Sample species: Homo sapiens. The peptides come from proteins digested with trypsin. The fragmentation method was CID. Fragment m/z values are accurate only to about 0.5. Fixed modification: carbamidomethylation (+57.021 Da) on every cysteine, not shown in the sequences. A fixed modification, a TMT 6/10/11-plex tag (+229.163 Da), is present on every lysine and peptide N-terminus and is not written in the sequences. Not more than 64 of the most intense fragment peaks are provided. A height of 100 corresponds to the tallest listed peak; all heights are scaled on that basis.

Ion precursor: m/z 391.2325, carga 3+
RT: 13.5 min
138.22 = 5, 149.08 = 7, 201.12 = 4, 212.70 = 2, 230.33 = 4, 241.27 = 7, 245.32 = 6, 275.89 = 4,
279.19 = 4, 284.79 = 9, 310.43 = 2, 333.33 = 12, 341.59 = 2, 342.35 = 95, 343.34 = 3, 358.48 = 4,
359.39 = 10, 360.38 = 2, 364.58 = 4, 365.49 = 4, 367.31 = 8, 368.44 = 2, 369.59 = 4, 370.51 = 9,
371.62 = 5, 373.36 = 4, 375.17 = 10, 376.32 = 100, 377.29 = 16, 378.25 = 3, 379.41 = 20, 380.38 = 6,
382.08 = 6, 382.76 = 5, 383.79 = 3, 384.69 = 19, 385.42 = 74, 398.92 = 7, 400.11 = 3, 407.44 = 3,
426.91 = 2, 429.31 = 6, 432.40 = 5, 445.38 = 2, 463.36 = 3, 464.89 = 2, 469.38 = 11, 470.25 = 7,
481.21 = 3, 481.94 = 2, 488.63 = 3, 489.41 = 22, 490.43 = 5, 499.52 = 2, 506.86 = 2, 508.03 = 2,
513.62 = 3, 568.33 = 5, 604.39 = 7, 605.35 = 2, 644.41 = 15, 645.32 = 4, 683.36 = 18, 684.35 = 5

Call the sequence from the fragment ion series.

In neutral form, the 3+ precursor at m/z 391.2325 has a mass of 1170.676 Da.

y series (read from the C-terminus; start 19.018, water plus a proton):
y1 376.32: +357.30 = K(+229.16)
y2 489.41: +113.09 = L/I
y3 604.39: +114.98 = D
From the last y ion to the intact peptide (MH+): 567.29 = an unassigned stretch

Start at 1.007 (a proton) and follow the b series from the N-terminus:
b1 367.31: +366.30 = H with the terminal +229.16
b(n) 481.21: +113.90 = perhaps N, or G + G
b(n) 568.33: +87.12 = S
b(n) 683.36: +115.03 = D
From the end of the b ladder to the whole peptide (MH+, less water): 470.31 = a gap, perhaps K(+229.16) + L/I

The steps fix H[113.90]SDLK, where a mass stands for residues that they leave open. Any L could be I.

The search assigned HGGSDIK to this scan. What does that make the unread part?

GG weighs 114.043, for the gap of 113.90.
The whole peptide comes to 1170.676 Da, against 1170.676 measured.

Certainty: high, 98%
Annotated peaks:
ion	m/z
b4²⁺	284.79
b5-H2O²⁺	333.33
b5²⁺	342.35
b1	367.31
b1 isotope	368.44
y5²⁺	375.17
y1	376.32
y1 isotope	377.29
prec-H2O³⁺	385.42
b3	481.21
y2	489.41
y2 isotope	490.43
b4	568.33
y3	604.39
y3 isotope	605.35
b5	683.36
b5 isotope	684.35